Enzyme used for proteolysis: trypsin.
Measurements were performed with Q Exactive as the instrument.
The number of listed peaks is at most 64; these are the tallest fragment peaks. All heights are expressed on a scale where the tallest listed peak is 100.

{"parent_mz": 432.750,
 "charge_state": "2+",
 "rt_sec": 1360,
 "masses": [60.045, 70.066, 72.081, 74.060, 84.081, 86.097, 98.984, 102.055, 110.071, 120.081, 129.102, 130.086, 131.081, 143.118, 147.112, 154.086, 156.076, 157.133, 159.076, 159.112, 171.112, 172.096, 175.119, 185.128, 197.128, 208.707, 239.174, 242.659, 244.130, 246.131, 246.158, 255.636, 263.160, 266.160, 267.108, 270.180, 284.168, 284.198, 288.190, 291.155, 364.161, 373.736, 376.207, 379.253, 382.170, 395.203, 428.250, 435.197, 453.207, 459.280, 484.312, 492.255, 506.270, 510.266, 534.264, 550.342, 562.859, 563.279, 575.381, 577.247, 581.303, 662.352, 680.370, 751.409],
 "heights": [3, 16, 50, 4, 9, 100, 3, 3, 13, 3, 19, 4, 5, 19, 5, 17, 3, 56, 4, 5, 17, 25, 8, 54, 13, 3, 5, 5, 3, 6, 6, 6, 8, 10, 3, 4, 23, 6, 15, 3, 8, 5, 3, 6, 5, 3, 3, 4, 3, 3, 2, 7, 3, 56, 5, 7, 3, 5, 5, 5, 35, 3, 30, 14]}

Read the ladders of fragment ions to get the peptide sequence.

Neutral precursor mass: 863.485 Da, from m/z 432.750 at charge 2+.

y series (read from the C-terminus; start 19.018, water plus a proton):
y1 147.112: +128.094 = K
y2 284.168: +137.056 = H
y4 510.266: +226.098 = a gap that fits E + P (order open)
y5 581.303: +71.037 = A
y6 680.370: +99.067 = V
y7 751.409: +71.039 = A
Whole peptide (MH+) minus the last y ion: 113.08 = L/I

b fragments, read from the N-terminus, starting with one proton (1.007):
b2 185.128: +184.121 = a gap that fits A + L/I (order open)
b3 284.198: +99.070 = V

From these steps alone: LAVA[226.098 Da]HK. I and L are not distinguished.

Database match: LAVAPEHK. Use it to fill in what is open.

- PE: calculated 226.095, observed 226.098
Calculated mass 863.487 Da; observed 863.485 Da.

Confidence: near certain, 99%
Explained peaks: y1+ +K 147.112, y2+ +H 284.168, y4+ +PE 510.266, y4++ 255.636, y5+ +A 581.303, y5++ 291.155, y6+ +V 680.370, y7+ +A 751.409, y7++ 376.207, b2+ +LA 185.128, b3+ +V 284.198, y1-H2O+ 129.102, y1-NH3+ 130.086, y2-H2O+ 266.160, y3-H2O+ 395.203, y4-H2O+ 492.255, a2+ 157.133, int(AV-CO) 143.118, int(AV) 171.112, int(EH) 267.108, int(PEH) 364.161, int(APEH) 435.197, imm(P) 70.066, imm(V) 72.081, imm(K-NH3) 84.081, imm(L/I) 86.097, imm(E) 102.055, imm(H) 110.071